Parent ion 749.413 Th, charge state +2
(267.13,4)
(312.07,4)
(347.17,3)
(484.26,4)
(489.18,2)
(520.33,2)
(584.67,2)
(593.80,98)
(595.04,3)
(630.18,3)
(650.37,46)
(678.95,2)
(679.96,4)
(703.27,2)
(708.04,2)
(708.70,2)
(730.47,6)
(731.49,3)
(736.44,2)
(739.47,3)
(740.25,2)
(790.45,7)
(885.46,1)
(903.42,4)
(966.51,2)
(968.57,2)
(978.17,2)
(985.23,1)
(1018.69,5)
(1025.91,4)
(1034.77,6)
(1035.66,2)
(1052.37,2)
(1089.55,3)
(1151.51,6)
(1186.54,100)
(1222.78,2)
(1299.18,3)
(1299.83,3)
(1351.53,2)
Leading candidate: VVIPADLSQEVAEK (confidence 99%)
Mods: none
Molecular formula: C66H112N16O23
Share of listed intensity explained: 79%
Cleavages seen: 8 of 13
Order not shown by the fragments: A5-D6, Q9-V11, A12-E13
What each peak is: 347.17 -> y3+ +AEK; 703.27 -> y6+ +QEV; 790.45 -> y7+ +S; 903.42 -> y8+ +L; 1089.55 -> y10+ +AD; 1186.54 -> y11+ +P; 593.80 -> y11++; 1299.83 -> y12+ +I; 650.37 -> y12++; 312.07 -> b3+ +VVI; 1151.51 -> b11+; 1351.53 -> b13+ +AE; 885.46 -> y8-H2O+

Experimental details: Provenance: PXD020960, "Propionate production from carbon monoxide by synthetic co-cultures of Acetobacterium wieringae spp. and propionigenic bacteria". Species listed for the study: Acetobacterium wieringae and Anaerotignum neopropionicum DSM 3847. The sample: strain: Acetobacterium wieringae strain JM + Anaerotignum neopropionicum DSM 3847; material: cell pellet; treatment: carbon monoxide with 20 mM acetate; medium: basal medium with 1 mM formate, 0.1 g/L yeast extract, 20 mM acetate, CO/N2/CO2 (50:30:20) headspace; time: day 15; extract: SDS lysate, in-gel trypsin digest; fraction: gel slice 2. Digest: trypsin. Fragmentation: CID; instrument: LTQ Orbitrap. Expect fragment mass errors of up to 0.5 m/z.